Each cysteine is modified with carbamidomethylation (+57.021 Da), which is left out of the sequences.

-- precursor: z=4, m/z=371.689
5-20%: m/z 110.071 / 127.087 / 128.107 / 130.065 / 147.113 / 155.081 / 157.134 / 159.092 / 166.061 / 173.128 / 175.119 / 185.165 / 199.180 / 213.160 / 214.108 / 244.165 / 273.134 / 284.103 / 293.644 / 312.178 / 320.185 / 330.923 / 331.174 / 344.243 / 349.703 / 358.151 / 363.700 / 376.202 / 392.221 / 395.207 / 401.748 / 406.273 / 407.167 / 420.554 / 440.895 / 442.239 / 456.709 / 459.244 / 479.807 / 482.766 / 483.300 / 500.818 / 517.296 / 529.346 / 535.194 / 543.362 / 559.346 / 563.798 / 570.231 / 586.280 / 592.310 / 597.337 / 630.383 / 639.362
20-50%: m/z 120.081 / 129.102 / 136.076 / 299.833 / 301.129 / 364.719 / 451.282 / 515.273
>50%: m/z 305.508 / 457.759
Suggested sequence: YHGPDWRIFHR, probability 99%
Modified residues: none | Chemical formula: C70H94N22O15 | Matched intensity: 56% | Cleavages seen: 10 of 10 | Observed mass: 1482.727 Da | Residues the ladder does not order: none
Assignments:
110.071: Imm-H
120.081: Imm-F
127.087: int. GP-CO
136.076: Imm-Y
155.081: int. GP
159.092: Imm-W
175.119: y1
273.134: a2
301.129: b2
305.508: y6+++
312.178: y2
330.923: y10++++
331.174: y10++++ isotope
358.151: b3
364.719: y5++
376.202: y8+++
395.207: y9+++
407.167: int. HGPD
440.895: y10+++
456.709: b7++
457.759: y6++
459.244: y3
515.273: y7++
563.798: y8++
570.231: b5
592.310: y9++

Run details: Recorded for this sample: run type: standard. Acquired with HCD fragmentation. The peptides are synthetic standards.